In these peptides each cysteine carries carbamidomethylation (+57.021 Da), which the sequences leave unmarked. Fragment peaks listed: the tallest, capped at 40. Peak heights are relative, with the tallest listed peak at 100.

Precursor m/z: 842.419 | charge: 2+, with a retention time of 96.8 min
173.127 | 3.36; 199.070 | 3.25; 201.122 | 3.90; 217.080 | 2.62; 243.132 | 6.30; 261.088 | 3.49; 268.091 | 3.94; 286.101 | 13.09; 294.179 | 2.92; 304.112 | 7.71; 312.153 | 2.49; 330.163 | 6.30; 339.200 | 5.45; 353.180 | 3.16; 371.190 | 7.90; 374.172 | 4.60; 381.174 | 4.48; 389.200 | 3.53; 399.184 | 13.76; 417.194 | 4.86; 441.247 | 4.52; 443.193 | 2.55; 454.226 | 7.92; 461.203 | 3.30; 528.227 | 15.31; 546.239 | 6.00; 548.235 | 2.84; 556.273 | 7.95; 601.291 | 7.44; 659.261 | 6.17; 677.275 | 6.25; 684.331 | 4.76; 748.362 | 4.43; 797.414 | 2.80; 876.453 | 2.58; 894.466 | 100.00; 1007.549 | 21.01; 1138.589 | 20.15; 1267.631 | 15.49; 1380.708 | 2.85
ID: ESSLEMIPLQDFFK
Posterior probability: 0.99
Calculated mass: 1682.8226 Da
Share of listed intensity explained: 93%
Bonds covered: 11 of 13
Stretches of unproven order: E1-S2, F13-K14
Marked peaks: 173.127 [SL-CO internal], 199.070 [b2-H2O], 201.122 [SL internal], 217.080 [b2], 243.132 [LE internal], 261.088 [EM internal], 286.101 [b3-H2O], 294.179 [y2], 304.112 [b3], 312.153 [SLE-H2O internal], 330.163 [SLE internal], 339.200 [PLQ internal], 374.172 [LEM internal], 389.200 [a4], 399.184 [b4-H2O], 417.194 [b4], 441.247 [y3], 454.226 [PLQD internal], 461.203 [SLEM internal], 528.227 [b5-H2O], 546.239 [b5], 556.273 [y4], 601.291 [PLQDF internal], 659.261 [b6-H2O], 677.275 [b6], 684.331 [y5], 748.362 [PLQDFF internal], 797.414 [y6], 876.453 [y7-H2O], 894.466 [y7], 1007.549 [y8], 1138.589 [y9], 1267.631 [y10], 1380.708 [y11]

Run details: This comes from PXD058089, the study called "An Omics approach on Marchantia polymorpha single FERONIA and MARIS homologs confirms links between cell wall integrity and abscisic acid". In terms of species, the sample is from Marchantia polymorpha. The study compares Marchantia polymorpha knock-down mutants of the FERONIA homolog (Mpfer-1) and the MARIS homolog (Mpmri-1) with wild-type Tak-1 and Tak-2 by transcriptomics and proteomics. It asks how these cell wall integrity components regulate defense and abscisic acid responses. The sample: run type: fraction series; material: thallus with rhizoids; pooled conditions: Tak-1, Tak-2, Mpfer-1, Mpmri-1; extract: strong cation exchange fractionation; fraction: SCX fraction 7. Protease for the digest: trypsin. The peptide ions were fragmented by HCD; the mass spectrometer was Q Exactive Plus.